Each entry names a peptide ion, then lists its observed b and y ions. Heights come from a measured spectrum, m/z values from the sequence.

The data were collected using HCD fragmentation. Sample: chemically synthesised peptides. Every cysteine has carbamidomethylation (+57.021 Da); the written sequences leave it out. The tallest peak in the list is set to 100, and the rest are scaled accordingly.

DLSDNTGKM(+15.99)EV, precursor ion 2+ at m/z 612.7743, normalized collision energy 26
118.0863; 10% (y1+),
229.1183; 99% (b2+),
247.1288; 8% (y2+),
316.1503; 20% (b3+),
394.1642; 10% (y3+),
397.6893; 2% (y7++),
416.1958; 1% (b8++),
431.1772; 10% (b4+),
489.7135; 29% (b9++),
498.7188; 19% (y9++),
522.2592; 8% (y4+),
545.2202; 18% (b5+),
554.2348; 23% (b10++),
555.2608; 3% (y10++),
579.2807; 37% (y5+),
646.2679; 12% (b6+),
680.3284; 23% (y6+),
703.2893; 2% (b7+),
794.3713; 27% (y7+),
831.3843; 13% (b8+),
909.3982; 30% (y8+),
978.4197; 35% (b9+),
996.4302; 100% (y9+),
1107.4623; 18% (b10+)

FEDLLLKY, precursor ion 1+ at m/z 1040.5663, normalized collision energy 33
277.1183; 17% (b2+),
310.1761; 28% (y2+),
392.1452; 100% (b3+),
423.2602; 15% (y3+),
505.2293; 65% (b4+),
536.3442; 6% (y4+),
618.3134; 42% (b5+),
649.4283; 6% (y5+),
731.3974; 9% (b6+),
764.4553; 3% (y6+),
859.4924; 4% (b7+)

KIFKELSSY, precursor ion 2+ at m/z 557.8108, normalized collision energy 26
182.0812; 31% (y1+),
242.1863; 13% (b2+),
269.1132; 36% (y2+),
356.1452; 11% (y3+),
389.2547; 8% (b3+),
423.7578; 4% (b7++),
467.2738; 13% (b8++),
517.3497; 6% (b4+),
598.2719; 5% (y5+),
646.3923; 4% (b5+),
726.3668; 13% (y6+),
759.4763; 21% (b6+),
846.5084; 28% (b7+),
873.4352; 100% (y7+),
933.5404; 19% (b8+),
986.5193; 65% (y8+)

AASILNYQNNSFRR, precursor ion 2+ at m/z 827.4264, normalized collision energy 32
143.0815; 23% (b2+),
175.1190; 95% (y1+),
230.1135; 100% (b3+),
331.2201; 6% (y2+),
343.1976; 50% (b4+),
456.2816; 17% (b5+),
478.2885; 5% (y3+),
542.7678; 19% (y8++),
565.3205; 10% (y4+),
570.3246; 8% (b6+),
599.7892; 20% (y9++),
656.3312; 33% (y10++),
679.3634; 6% (y5+),
712.8733; 20% (y11++),
733.3879; 15% (b7+),
756.3893; 40% (y12++),
791.9079; 14% (y13++),
793.4064; 12% (y6+),
861.4465; 10% (b8+),
921.4650; 11% (y7+),
1084.5283; 13% (y8+),
1198.5712; 20% (y9+),
1311.6553; 13% (y10+),
1479.7339; 29% (b13+)

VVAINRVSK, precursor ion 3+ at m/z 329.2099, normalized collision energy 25
147.1128; 68% (y1+),
199.1441; 47% (b2+),
234.1448; 33% (y2+),
302.1823; 5% (y5++),
333.2133; 7% (y3+),
358.7243; 28% (y6++),
394.2429; 71% (y7++),
443.7771; 11% (y8++),
489.3144; 7% (y4+),
603.3573; 100% (y5+),
716.4413; 31% (y6+),
787.4785; 16% (y7+)